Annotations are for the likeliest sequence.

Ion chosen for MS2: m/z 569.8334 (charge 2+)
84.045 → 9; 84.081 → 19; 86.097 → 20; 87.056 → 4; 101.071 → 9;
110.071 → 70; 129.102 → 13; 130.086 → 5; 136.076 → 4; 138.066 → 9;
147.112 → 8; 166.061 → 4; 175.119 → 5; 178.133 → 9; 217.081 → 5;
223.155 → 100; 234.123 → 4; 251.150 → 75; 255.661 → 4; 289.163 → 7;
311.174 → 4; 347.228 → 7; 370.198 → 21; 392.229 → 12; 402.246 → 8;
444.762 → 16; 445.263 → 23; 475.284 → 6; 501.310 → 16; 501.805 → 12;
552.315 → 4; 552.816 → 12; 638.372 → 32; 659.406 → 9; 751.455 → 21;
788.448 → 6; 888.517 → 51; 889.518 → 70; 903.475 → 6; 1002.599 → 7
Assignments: 175.119 = y1 | 289.163 = y3 | 402.246 = y4 | 501.310 = y5 | 638.372 = y6 | 751.455 = y7 | 888.517 = y8 | 444.762 = y8++ | 251.150 = b2 | 311.174 = y6-NH3++ | 370.198 = b3-H2O | 889.518 = b8-H2O | 445.263 = b8-H2O++ | 223.155 = a2 | 86.097 = imm L/I | 110.071 = imm H
Possible identities:
  HIHLHVLGGR	strong
  HLHIHVLGGR	very weak
These differ only by I and L, which have the same mass.
Mods: none
Elemental formula: C51H83N19O11
Calculated monoisotopic mass: 1137.6519 Da
Mass error: +0.3 ppm
Matched intensity: 74%
Bonds covered: 7 of 9
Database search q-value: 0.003
Neutral mass: 1137.652 Da
Peptide ends: one end was not made by the enzyme
Order taken from the database: H1-I2

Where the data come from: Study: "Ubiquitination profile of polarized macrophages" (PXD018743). Taxon: Mus musculus. The sample: material: macrophages; treatment: lipopolysaccharide; extract: K-ε-GG ubiquitin remnant peptide enrichment. Digestion protease: trypsin. Setup: Q Exactive, HCD.